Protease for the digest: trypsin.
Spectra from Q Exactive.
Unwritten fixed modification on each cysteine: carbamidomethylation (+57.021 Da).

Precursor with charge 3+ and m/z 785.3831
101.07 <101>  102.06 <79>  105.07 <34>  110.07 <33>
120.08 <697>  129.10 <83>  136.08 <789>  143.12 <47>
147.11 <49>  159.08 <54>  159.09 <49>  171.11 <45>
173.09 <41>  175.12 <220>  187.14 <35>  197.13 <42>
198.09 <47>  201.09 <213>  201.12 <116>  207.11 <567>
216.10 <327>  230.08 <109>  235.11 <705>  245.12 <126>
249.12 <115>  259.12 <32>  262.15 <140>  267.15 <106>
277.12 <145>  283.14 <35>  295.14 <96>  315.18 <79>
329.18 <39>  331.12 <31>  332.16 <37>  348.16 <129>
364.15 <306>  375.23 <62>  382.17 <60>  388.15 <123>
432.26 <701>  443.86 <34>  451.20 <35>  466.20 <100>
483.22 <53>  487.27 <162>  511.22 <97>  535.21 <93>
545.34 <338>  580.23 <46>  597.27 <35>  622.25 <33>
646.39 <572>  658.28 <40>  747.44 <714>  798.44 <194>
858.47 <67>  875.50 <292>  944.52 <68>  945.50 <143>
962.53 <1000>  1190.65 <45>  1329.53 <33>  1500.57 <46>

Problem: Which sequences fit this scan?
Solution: YAEFFSFGTNDLSQTTLGLSR [99%]

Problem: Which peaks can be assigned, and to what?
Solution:
101.07: imm Q
102.06: imm E
120.08: imm F
136.08: imm Y
143.12: internal LG-CO
159.08: internal GT
171.11: internal LG
173.09: internal AE-CO
175.12: y1
198.09: internal TN-H2O
201.09: internal AE
201.12: internal LS
207.11: a2
216.10: internal TN
230.08: internal ND
235.11: b2
245.12: y2-NH3
249.12: internal EF-CO
262.15: y2
267.15: internal FF-CO
277.12: internal EF
295.14: internal FF
329.18: internal LSQ
348.16: internal AEF
364.15: b3
375.23: y3
388.15: internal GTND
432.26: y4
483.22: a4
511.22: b4
545.34: y5
646.39: y6
658.28: b5
747.44: y7
858.47: y8-NH3
875.50: y8
944.52: y9-H2O
945.50: y9-NH3
962.53: y9
1190.65: y11

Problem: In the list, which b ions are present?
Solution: b2, b3, b4 and b5.